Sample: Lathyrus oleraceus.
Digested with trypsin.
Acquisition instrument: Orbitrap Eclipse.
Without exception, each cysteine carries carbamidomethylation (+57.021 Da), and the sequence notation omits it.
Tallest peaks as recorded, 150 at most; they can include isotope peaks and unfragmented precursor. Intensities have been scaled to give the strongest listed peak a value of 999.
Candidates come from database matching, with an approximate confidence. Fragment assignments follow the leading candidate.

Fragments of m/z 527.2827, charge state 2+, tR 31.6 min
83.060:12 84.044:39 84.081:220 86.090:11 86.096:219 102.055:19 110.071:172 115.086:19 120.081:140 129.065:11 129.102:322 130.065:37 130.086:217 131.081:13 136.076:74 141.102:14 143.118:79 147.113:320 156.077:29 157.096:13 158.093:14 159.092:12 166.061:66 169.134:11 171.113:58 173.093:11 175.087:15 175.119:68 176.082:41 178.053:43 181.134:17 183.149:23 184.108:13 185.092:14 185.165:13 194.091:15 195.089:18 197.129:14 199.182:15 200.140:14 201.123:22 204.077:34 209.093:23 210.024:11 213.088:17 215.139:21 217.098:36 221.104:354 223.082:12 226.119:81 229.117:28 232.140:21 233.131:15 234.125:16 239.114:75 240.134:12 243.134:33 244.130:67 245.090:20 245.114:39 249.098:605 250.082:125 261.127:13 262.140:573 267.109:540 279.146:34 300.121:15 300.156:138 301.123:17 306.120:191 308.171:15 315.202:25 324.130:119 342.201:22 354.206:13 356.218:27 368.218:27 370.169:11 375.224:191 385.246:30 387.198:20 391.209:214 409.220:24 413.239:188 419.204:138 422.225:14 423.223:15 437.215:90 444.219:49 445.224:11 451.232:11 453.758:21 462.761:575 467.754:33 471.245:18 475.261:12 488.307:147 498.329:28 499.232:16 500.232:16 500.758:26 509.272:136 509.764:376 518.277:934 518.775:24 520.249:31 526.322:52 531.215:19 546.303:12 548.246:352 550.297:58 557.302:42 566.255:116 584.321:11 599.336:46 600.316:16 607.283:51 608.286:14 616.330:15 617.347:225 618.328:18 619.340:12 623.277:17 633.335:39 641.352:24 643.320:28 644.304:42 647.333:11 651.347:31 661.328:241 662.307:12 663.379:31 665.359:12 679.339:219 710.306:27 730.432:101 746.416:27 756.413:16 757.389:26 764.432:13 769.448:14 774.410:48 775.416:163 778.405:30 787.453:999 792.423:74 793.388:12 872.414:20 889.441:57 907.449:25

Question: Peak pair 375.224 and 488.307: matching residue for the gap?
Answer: A residue mass of 113.084, that of leucine or isoleucine (L/I), matches the observed gap of 113.083.

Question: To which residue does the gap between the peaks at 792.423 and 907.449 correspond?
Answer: A gap of 115.026 fits aspartate (D), residue mass 115.027.

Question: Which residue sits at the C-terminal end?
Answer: K, lysine.

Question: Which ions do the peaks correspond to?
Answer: y1 +K 147.113, y2 +D 262.140, y3 +I 375.224, y4 +L 488.307, y5 +E 617.347, y6 +I 730.432, y7 +G 787.453, y8(2+) +H 462.761, b2 +EH 267.109, b3 +G 324.130, b4 +I 437.215, b5 +E 566.255, b6 +L 679.339, b7 +I 792.423, b8 +D 907.449, y1-H2O 129.102, y1-NH3 130.086, y2-H2O 244.130, y2-NH3 245.114, y5-H2O 599.336, y5-NH3 600.316, y7-H2O 769.448, y8-H2O(2+) 453.758, b2-H2O 249.098, b3-H2O 306.120, b4-H2O 419.204, b5-H2O 548.246, b6-H2O 661.328, b7-H2O 774.410, b8-H2O 889.441, a1 102.055, a2 239.114, a4 409.220, a6 651.347, a7 764.432, prec-H2O(2+) 518.277, internal-GI-CO 143.118, internal-GI 171.113, internal-HG 195.089, internal-ID-CO 201.123, internal-IE-CO 215.139, internal-ID 229.117, internal-IE 243.134, internal-GIE 300.156, internal-HGI 308.171, internal-LID 342.201, internal-IEL 356.218, internal-GIEL 413.239, internal-ELID 471.245, immonium E-H2O 84.044, immonium K-NH3 84.081, immonium L/I 86.096, immonium H 110.071, prec-H2O(2+)+i 518.775

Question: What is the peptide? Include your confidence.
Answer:
#1 EHGIELIDK | very high

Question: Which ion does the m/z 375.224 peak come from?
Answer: You are looking at y3 at m/z 375.224, which corresponds to the last 3 residues (IDK), charge 1+.

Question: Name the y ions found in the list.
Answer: y1, y2, y3, y4, y5, y6, y7 and y8.